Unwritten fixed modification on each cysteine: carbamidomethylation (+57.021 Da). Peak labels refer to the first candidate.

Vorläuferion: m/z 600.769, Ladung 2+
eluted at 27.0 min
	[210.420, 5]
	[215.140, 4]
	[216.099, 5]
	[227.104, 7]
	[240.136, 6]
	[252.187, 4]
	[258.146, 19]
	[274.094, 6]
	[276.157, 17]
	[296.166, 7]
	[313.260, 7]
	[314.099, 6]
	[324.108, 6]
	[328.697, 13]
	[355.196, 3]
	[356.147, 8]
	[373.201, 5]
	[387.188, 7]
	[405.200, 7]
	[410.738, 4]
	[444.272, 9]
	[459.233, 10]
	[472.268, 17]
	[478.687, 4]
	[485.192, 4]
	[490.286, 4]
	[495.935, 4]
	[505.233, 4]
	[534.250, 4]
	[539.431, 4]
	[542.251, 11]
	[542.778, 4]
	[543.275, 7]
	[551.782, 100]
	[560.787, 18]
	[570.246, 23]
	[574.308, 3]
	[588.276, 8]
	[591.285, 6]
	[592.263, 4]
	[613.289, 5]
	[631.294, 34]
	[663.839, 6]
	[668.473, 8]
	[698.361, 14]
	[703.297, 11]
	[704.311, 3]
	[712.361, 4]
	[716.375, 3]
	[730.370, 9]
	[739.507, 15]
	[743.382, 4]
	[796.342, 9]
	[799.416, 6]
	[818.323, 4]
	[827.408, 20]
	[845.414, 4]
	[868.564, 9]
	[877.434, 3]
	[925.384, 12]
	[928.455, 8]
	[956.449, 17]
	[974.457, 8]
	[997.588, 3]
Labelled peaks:
| m/z | ion |
|---|---|
| 276.157 | y2 +EK |
| 405.200 | y3 +E |
| 631.294 | y5 +PE |
| 730.370 | y6 +V |
| 877.434 | y7 +F |
| 324.108 | b2 +RS[Phospho] |
| 570.246 | b4 +FV |
| 796.342 | b6 +PE |
| 925.384 | b7 +E |
| 258.146 | y2-H2O |
| 387.188 | y3-H2O |
| 613.289 | y5-H2O |
| 712.361 | y6-H2O |
| 373.201 | b3-H3PO4 |
| 472.268 | b4-H3PO4 |
| 698.361 | b6-H3PO4 |
| 827.408 | b7-H3PO4 |
| 956.449 | b8-H3PO4 |
| 542.251 | a4 |
| 551.782 | parent-H3PO4++ |
| 592.263 | parent-NH3++ |
| 227.104 | int(PE) |
| 356.147 | int(PEE) |
| 485.192 | int(PEEE) |
Best hit: RS[Phospho]FVPEEEK (99%)
Explained intensity: 59%
Protein: PHD finger protein 14 (PHF14, O94880)
Position in protein: 834-842
Taxon: Homo sapiens
Stretches of unproven order: R1-S2, P5-E6, E8-K9

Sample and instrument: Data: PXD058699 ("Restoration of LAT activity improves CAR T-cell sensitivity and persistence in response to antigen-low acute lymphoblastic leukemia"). Sample source (organism): Homo sapiens. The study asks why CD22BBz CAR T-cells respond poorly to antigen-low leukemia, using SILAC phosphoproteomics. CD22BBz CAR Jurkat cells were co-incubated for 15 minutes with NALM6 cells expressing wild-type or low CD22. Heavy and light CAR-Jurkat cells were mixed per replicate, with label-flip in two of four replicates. The sample: strain: Jurkat (CD22BBz CAR clone) co-incubated with NALM6; material: cells; time: 15 min co-incubation; extract: phosphopeptides (TiO2 and Fe-NTA enrichment); fraction: high pH fraction 6. Cleaved with trypsin. Precursors were fragmented using HCD; instrument: Q Exactive HF-X.